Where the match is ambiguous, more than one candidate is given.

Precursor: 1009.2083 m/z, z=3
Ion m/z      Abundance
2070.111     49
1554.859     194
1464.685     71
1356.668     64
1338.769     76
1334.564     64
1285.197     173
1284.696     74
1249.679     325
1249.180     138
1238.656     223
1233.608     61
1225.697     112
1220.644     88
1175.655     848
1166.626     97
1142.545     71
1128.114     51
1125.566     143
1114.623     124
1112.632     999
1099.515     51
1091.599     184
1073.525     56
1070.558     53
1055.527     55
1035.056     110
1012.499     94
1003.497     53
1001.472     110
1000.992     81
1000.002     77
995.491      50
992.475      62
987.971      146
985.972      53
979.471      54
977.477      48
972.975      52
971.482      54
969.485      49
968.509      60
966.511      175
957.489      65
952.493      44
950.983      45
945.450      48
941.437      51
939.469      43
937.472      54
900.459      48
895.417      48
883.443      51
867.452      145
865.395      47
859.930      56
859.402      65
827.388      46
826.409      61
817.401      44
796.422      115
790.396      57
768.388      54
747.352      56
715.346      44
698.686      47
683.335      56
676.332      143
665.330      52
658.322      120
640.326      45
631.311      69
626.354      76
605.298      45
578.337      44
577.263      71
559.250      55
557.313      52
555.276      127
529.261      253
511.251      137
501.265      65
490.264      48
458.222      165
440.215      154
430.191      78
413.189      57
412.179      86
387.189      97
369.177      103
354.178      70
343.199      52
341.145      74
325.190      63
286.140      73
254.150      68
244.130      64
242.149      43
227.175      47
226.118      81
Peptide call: ADVTAAFPALGTDQISELIPGKEELNVVK (prob. 90%)
Formula: C135H221N33O45 | Intensity explained: 51% | Protein match: Eukaryotic translation initiation factor 2D (Eif2d, Q61211) | Protein's organism: Mus musculus | Measured neutral mass: 3024.603 Da | Order not shown by the fragments: A1-V3, P8-A9, G11-I15, S16-L18, P20-K29
Peak assignments:
- int(TAA-18), 226.12
- int(LI), 227.18
- int(QI), 242.15
- int(TAA), 244.13
- b3, 286.14
- int(VTAA), 343.20
- b4-18, 369.18
- b4, 387.19
- b5-18, 440.22
- b5, 458.22
- a6, 501.27
- b6-18, 511.25
- b6, 529.26
- int(PALGTD), 555.28
- b7-18, 658.32
- b7, 676.33
- b9-18, 826.41
- b10, 957.49
- y19^2+, 1035.06
- y20^2+, 1091.60
- y10, 1112.63
- y22-18^2+, 1166.63
- y22^2+, 1175.66
- y11, 1225.70
- y23^2+, 1249.18
- y23^2+ M+1, 1249.68
- y24^2+, 1284.70
- y24^2+ M+1, 1285.20
- y14, 1554.86

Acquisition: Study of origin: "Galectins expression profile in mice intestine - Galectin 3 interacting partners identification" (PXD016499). organism=Mus musculus. Digested with trypsin. Precursors were fragmented using HCD.